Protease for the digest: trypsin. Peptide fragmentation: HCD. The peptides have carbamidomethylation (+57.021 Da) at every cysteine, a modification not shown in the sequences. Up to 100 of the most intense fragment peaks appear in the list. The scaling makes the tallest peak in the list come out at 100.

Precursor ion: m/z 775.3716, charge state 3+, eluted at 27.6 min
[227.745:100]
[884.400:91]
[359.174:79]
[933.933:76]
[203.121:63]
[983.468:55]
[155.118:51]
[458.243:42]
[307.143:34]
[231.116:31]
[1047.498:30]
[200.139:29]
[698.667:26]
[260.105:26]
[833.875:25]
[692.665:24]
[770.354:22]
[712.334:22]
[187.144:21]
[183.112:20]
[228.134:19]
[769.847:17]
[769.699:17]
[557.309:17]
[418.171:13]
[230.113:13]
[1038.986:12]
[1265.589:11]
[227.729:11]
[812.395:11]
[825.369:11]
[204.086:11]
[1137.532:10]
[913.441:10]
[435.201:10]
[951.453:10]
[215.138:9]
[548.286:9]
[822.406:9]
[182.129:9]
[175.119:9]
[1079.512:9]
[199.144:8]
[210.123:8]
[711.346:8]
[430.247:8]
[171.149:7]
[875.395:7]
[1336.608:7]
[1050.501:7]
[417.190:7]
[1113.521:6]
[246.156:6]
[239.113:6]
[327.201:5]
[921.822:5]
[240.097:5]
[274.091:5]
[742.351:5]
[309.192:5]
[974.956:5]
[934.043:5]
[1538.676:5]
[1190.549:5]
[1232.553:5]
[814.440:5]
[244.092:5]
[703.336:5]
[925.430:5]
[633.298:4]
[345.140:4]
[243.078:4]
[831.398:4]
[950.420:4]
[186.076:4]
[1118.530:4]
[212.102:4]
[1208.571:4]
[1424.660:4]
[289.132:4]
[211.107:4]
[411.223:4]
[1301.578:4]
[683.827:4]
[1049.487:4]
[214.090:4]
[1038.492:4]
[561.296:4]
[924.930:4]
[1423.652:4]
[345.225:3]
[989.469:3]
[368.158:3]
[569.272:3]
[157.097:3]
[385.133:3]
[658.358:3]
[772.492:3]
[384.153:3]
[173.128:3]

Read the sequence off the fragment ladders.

Precursor m/z = 775.3716, charge = 3+, neutral mass = 2323.093 Da.

y ladder, starting at 19.018 for water plus a proton, read from the C-terminus:
y2 307.143: +288.125 = a gap that could be C(+57.02) + K
y3 435.201: +128.058 = Q
y4 548.286: +113.085 = L/I
y5 711.346: +163.060 = Y
y6 812.395: +101.049 = T
y7 913.441: +101.046 = T
y8 1050.501: +137.060 = H
y9 1137.532: +87.031 = S
y10 1208.571: +71.039 = A
y11 1265.589: +57.018 = G
y13 1423.652: +158.063 = a gap that could be A + S, or G + T
y14 1538.676: +115.024 = D
From the final y ion to the full peptide (MH+): 785.42 = a stretch that the mass alone does not identify

The b-ion series, read from the N-terminus, with a start of 1.007 (one proton):
b2 231.116: +230.109 = a gap that could be E + T, or M + V
b3 359.174: +128.058 = Q
b4 458.243: +99.069 = V
b5 557.309: +99.066 = V
b6 658.358: +101.049 = T

Between the cleavages of b 658.358 and y 1538.676, by the precursor mass: 128.07 = Q

Partial sequence: [230.109]QVVTQD[158.063]GASHTTYLQ[288.125]. I and L are not distinguished.

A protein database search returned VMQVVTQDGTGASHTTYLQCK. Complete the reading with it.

The gap of 230.109 is VM, calculated 230.109.
The gap of 158.063 is GT, calculated 158.069.
The gap of 288.125 is C[+57.0215]K, calculated 288.126.
The whole peptide comes to 2323.094 Da, against 2323.093 measured.

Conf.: 99%
Marked peaks: y2 307.143, y3 435.201, y4 548.286, y5 711.346, y6 812.395, y7 913.441, y8 1050.501, y9 1137.532, y9²⁺ 569.272, y10 1208.571, y11 1265.589, y11²⁺ 633.298, y12²⁺ 683.827, y13 1423.652, y13²⁺ 712.334, y14 1538.676, y14²⁺ 769.847, y15²⁺ 833.875, y16²⁺ 884.400, y17²⁺ 933.933, y18²⁺ 983.468, y19²⁺ 1047.498, y19³⁺ 698.667, y20³⁺ 742.351, b2 231.116, b3 359.174, b4 458.243, b5 557.309, b6 658.358, y2-H2O 289.132, y3-H2O 417.190, y3-NH3 418.171, y10-H2O 1190.549, y15-NH3²⁺ 825.369, y16-H2O²⁺ 875.395, y17-H2O²⁺ 924.930, y18-NH3²⁺ 974.956, y19-H2O²⁺ 1038.492, y19-NH3²⁺ 1038.986, a2 203.121, a4 430.247, p-NH3³⁺ 769.699, internal VV-CO 171.149, internal VV 199.144, internal QV-CO 200.139, internal TQ-H2O 212.102, internal QV 228.134, internal TQ 230.113, internal HT 239.113, internal QD 244.092, internal MQ 260.105, internal QVV 327.201, internal TQD 345.140, y14²⁺ isotope 770.354, y17-H2O²⁺ isotope 925.430, y13 isotope 1424.660